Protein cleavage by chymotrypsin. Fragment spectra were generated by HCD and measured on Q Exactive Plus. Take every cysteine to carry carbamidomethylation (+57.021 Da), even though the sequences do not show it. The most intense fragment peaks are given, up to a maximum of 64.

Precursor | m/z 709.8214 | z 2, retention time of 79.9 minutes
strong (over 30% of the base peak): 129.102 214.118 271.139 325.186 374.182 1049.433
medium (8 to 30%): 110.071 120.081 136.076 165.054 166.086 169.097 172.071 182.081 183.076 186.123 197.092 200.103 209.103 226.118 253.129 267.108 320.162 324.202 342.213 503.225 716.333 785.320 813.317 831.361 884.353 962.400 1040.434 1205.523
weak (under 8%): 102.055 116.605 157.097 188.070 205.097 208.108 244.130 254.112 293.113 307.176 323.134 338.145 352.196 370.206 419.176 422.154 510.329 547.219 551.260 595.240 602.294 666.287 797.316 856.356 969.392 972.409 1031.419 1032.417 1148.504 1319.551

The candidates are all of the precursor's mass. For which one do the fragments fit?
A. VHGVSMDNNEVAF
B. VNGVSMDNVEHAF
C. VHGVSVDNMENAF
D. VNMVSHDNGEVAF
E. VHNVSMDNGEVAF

VNGVSMDNVEHAF, labeled B. For the b and y ions, the match counts are 2 for A, 13 for B, 2 for C, 4 for D and 3 for E.

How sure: confident
Marked peaks:
102.055 → imm(E)
110.071 → imm(H)
120.081 → imm(F)
129.102 → int(GV-CO)
157.097 → int(GV)
166.086 → y1
172.071 → int(NG)
186.123 → a2
197.092 → b2-NH3
209.103 → int(HA)
214.118 → b2
226.118 → int(GVS-H2O)
244.130 → int(GVS)
253.129 → b3-H2O
254.112 → b3-NH3
267.108 → int(EH)
271.139 → b3
338.145 → int(EHA)
342.213 → a4
352.196 → b4-H2O
370.206 → b4
374.182 → y3
503.225 → y4
602.294 → y5
716.333 → y6
831.361 → y7
962.400 → y8
1031.419 → y9-H2O
1032.417 → y9-NH3
1049.433 → y9
1148.504 → y10
1205.523 → y11